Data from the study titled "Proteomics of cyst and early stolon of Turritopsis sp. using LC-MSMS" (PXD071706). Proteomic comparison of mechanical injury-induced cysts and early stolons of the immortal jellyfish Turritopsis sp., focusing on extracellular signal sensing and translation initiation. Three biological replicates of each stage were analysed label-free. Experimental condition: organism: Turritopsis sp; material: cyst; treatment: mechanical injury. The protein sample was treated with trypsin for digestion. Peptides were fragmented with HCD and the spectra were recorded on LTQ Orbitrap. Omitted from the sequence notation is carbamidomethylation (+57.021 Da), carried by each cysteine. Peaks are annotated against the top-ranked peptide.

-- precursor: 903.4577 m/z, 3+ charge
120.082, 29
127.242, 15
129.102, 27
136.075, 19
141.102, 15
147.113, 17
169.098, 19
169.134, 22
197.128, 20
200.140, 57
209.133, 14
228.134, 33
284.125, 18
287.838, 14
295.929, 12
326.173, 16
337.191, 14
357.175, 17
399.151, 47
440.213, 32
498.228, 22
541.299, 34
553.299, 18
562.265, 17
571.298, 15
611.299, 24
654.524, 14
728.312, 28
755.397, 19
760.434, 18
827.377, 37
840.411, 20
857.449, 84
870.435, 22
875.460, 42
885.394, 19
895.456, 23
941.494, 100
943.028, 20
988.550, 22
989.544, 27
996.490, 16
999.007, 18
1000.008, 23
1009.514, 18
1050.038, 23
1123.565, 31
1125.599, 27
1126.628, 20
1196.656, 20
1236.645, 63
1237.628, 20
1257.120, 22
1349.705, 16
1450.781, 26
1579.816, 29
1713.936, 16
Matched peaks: 760.434 (y7); 875.460 (y8); 988.550 (y9); 1125.599 (y10); 857.449 (y16++); 941.494 (y18++); 999.007 (y19++); 870.435 (y25+++); 197.128 (b2); 611.299 (b6); 827.377 (b8); 169.134 (a2); 284.125 (internal-PAD); 399.151 (internal-PADD); 120.082 (immonium F)
Candidates:
  VPADDLTDPAPATTFAHLDANTVLSR	high, 90%
Mods: none | Chemical formula: C118H186N32O41 | Intensity explained: 36% | Backbone bonds with an ion: 10 of 25 | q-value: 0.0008 | Measured neutral mass: 2707.351 Da | Cleavage: one end was not made by the enzyme | Order not shown by the fragments: A3-L6, P9-A10, P11-A16, A20-R26